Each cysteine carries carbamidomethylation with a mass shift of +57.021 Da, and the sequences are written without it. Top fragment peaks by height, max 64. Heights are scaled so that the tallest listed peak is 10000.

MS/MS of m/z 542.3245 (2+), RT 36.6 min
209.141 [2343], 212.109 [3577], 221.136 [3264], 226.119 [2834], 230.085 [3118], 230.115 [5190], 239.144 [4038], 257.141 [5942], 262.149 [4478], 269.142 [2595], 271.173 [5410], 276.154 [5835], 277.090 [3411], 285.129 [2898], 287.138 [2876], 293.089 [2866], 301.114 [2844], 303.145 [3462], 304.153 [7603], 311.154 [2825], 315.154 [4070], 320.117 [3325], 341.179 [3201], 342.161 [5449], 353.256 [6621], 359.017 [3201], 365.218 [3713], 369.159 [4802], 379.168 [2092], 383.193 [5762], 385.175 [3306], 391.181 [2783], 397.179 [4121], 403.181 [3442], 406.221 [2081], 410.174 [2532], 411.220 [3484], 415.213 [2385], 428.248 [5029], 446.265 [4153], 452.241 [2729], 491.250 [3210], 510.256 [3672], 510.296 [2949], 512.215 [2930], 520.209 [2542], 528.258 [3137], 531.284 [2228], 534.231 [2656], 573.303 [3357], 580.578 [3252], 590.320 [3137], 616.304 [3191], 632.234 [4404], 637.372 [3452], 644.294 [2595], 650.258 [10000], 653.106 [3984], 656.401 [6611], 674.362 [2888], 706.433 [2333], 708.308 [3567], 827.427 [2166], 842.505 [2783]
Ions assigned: 276.15 [y2 +EK], 446.27 [y4 +GL], 656.40 [y6 +PL], 428.25 [b4], 271.17 [y5-H2O++], 411.22 [b4-NH3]
Best candidate: AKLDPLGLEK
ID confidence: 0.90
Chemical formula: C49H86N12O15
Monoisotopic mass: 1082.6336 Da
Explained intensity: 13%
Cleavages seen: 3 of 9
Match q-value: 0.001
Neutral mass: 1082.634 Da

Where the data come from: Material from Arabidopsis thaliana was analysed. Sample details: extract: IgG bead affinity purification, in-gel tryptic digest. Peptides were generated by digestion with trypsin. Acquired on maXis.